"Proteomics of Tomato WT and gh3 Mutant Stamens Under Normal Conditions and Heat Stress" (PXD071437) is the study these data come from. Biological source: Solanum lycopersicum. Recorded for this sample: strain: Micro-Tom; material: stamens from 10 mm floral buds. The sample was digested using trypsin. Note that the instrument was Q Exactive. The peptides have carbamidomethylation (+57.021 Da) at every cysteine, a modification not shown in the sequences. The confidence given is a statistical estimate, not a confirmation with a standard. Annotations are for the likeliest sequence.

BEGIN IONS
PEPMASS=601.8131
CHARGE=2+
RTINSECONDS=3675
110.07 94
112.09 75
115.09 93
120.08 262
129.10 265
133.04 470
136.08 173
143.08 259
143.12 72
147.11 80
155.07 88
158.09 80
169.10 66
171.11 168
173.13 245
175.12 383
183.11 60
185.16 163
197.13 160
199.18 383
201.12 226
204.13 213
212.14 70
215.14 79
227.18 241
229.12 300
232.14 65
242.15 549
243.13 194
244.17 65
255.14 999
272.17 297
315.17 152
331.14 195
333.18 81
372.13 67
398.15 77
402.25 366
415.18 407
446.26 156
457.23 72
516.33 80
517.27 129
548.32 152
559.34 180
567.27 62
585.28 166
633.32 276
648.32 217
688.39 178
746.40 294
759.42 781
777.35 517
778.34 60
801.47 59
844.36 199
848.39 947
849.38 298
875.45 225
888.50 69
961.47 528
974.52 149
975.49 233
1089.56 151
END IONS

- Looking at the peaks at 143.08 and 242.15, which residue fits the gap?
  Delta = 99.07; match: valine (V) (residue mass 99.07).

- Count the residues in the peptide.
  The peptide is 12 residues long.

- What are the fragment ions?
  848.39 y8; 242.15 b3; 961.47 y9; 777.35 y7; 175.12 y1; 402.25 y4; 143.08 b2; 648.32 y6; 517.27 y5; 115.09 a2; 158.09 y1-NH3; 112.09 imm R-NH3; 232.14 y2

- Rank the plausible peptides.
  AAVLAEMDAVGR [99%]
Looks chimeric with: M[+15.9949]SHISTGGGASLELLEGK (3+, m/z 601.64): 147.11 y1; 204.13 y2; 333.18 y3; 372.13 b3; 446.26 y4; 559.34 y5; 688.39 y6; 801.47 y7; 844.36 b9; 888.50 y8